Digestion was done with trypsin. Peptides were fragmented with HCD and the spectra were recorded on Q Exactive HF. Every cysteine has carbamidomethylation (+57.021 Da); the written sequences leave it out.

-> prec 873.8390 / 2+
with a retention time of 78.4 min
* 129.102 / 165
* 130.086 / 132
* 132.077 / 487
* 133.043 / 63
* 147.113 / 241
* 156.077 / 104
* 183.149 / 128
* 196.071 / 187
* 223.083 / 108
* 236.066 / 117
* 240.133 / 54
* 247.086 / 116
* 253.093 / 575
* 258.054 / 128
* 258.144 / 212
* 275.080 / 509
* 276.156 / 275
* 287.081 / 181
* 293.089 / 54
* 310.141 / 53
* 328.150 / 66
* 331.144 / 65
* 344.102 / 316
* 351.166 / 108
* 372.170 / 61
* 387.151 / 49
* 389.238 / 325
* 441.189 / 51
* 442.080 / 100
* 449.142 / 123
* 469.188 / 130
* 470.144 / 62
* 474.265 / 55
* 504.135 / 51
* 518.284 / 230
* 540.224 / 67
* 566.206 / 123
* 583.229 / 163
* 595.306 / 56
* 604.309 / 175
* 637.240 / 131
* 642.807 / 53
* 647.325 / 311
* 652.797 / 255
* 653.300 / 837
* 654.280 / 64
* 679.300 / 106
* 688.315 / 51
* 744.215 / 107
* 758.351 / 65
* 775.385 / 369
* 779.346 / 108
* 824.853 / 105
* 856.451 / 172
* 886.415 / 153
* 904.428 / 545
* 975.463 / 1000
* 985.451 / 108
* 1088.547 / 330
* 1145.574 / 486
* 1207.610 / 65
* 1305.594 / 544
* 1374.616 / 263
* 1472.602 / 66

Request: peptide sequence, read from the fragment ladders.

With a charge of 2+, the precursor at m/z 873.8390 amounts to 1745.663 Da as a neutral molecule.

y series | from C-terminus | start H2O + H+ (19.018):
y1 147.113: +128.095 = K
y2 276.156: +129.043 = E
y3 389.238: +113.082 = L/I
y4 518.284: +129.046 = E
y5 647.325: +129.041 = E
y6 775.385: +128.060 = Q
y7 904.428: +129.043 = E
y8 975.463: +71.035 = A
y9 1088.547: +113.084 = L/I
y10 1145.574: +57.027 = G
y11 1305.594: +160.020 = C(+57.02)
y12 1472.602: +167.008 = S(+79.97)
The last y ion falls 274.07 short of MH+, which corresponds to possibly C(+57.02) + N (order not shown)

b series, read from the N-terminus, beginning at a proton (1.007):
b2 275.080: +274.073 = possibly C(+57.02) + N (order not shown)
b3 442.080: +167.000 = S(+79.97)

Sequence with mass gaps: [274.073 Da]S(ph)CGLAEQEELEK. Any L could be I.

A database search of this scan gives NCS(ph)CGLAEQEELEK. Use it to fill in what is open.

Gap 274.073 -> NC(cam) (274.074)
Peptide mass: 1745.664 Da (calculated).

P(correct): 99%
Peak assignments:
- y8, 975.463
- y11++, 653.300
- y7, 904.428
- y11, 1305.594
- b2, 275.080
- y10, 1145.574
- y6, 775.385
- y9, 1088.547
- y3, 389.238
- b3-H3PO4, 344.102
- y5, 647.325
- y2, 276.156
- y12-H3PO4, 1374.616
- y1, 147.113
- y4, 518.284
- y2-H2O, 258.144
- y1-H2O, 129.102
- y7-H2O, 886.415
- y1-NH3, 130.086
- b2-NH3, 258.054
- a2, 247.086
- precursor-H3PO4++, 824.853
- b3, 442.080
- y12, 1472.602
- y6-NH3, 758.351
- int(CGL), 331.144
- Imm-C(cam), 133.043
- b4-H3PO4, 504.135
- int(EQE), 387.151